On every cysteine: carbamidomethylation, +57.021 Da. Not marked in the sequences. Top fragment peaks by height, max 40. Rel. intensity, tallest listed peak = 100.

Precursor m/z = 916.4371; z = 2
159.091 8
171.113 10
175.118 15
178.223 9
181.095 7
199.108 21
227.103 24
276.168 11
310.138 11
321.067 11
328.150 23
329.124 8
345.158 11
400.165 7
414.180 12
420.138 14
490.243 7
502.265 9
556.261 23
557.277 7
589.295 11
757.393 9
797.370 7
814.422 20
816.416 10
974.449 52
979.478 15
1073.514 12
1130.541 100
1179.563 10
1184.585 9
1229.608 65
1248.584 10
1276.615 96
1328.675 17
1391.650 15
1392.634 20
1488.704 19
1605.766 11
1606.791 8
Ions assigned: y(1) 175.118 | a(2) 199.108 | b(2) 227.103 | y(2) 276.168 | b(3)-18 310.138 | b(3) 328.150 | y(8)^2 490.243 | y(4) 502.265 | b(5) 556.261 | y(5) 589.295 | y(7) 816.416 | y(8) 979.478 | y(10) 1179.563 | y(11) 1276.615 | y(12) 1391.650 | y(14) 1605.766
Suggested sequence: PETLDPAEYNISPETR
Chance of being right: 99%
PTMs: none
Elemental formula: C79H122N20O30
Intensity explained: 41%
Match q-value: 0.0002
From protein: NADH dehydrogenase [ubiquinone] 1 beta subcomplex subunit 4 (NDUFB4, O95168)
Location: 15-30
Organism: Homo sapiens
Precursor neutral mass: 1830.860 Da
Peptide ends: one end was not made by the enzyme
Residues the ladder does not order: P1-E2, A7-E8, N10-I11, P13-E14

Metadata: Taxonomy: Homo sapiens. The sample: material: retinal pigment epithelium, organelle-enriched fraction; clinical group: no AMD (Minnesota Grading System stage 1). Protease used: trypsin. Spectra were acquired on Orbitrap Fusion Lumos.